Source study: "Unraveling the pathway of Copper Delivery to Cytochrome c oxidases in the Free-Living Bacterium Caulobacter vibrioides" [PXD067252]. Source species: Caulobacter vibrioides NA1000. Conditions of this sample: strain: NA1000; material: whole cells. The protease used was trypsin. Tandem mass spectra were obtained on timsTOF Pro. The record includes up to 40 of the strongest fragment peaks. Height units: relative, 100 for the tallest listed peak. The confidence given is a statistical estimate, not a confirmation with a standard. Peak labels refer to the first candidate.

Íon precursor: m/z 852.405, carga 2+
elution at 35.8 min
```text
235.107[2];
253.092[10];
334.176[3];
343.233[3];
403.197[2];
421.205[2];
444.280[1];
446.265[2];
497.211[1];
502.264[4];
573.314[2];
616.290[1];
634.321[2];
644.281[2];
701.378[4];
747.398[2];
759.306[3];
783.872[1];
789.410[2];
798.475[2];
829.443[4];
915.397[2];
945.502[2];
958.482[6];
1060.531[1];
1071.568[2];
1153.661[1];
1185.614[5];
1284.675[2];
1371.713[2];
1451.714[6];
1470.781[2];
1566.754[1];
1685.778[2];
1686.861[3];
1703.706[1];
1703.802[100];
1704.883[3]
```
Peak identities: 253.092 b2 | 446.265 y4 | 497.211 b4 | 616.290 a5 | 644.281 b5 | 759.306 b6 | 783.872 y14 2+ | 789.410 y7 | 915.397 b8 | 945.502 y9 | 1060.531 y10 | 1451.714 y13 | 1566.754 y14 | 1703.802 precursor
Proposed sequence: HDPFFDGVSQQLADK
Match probability: 99%
Formula: C76H110N20O25; Monoisotopic mass: 1702.7951 Da; Explained intensity: 68%; Bond coverage: 7 of 14; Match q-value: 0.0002; From protein: NADH-quinone oxidoreductase subunit B (nuoB, B8GWV5); Neutral mass: 1702.795 Da; Cleavage: one end was not made by the enzyme